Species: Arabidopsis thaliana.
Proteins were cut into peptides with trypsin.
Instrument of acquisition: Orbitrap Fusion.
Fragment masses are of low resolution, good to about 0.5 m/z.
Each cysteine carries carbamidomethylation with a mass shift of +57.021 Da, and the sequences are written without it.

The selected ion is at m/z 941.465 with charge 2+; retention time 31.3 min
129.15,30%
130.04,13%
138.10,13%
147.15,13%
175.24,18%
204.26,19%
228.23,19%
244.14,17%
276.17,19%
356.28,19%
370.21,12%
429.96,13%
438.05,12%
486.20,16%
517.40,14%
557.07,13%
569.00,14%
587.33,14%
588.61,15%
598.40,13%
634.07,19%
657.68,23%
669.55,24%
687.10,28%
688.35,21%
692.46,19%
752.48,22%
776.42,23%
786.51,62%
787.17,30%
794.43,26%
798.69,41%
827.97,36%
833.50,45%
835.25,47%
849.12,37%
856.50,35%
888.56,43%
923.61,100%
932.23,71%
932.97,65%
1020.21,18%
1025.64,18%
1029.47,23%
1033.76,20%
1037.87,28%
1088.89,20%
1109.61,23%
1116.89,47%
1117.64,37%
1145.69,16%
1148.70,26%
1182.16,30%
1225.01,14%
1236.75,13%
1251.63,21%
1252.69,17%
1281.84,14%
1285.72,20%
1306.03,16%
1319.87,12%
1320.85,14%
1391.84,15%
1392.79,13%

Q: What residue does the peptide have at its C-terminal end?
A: K (lysine).

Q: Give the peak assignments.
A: y1-H2O = 129.15, y1 = 147.15, b2 = 228.23, y2 = 276.17, b3 = 356.28, y9^2 = 517.40, y14^2 = 827.97, precursor-H2O^2 = 932.23, y10 = 1148.70, y11 = 1285.72

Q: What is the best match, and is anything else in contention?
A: VQQLQHDEESLVAEEK, probability 99%

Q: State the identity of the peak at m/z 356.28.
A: At m/z 356.28: b3, corresponding to the first 3 residues (VQQ), charge 1+.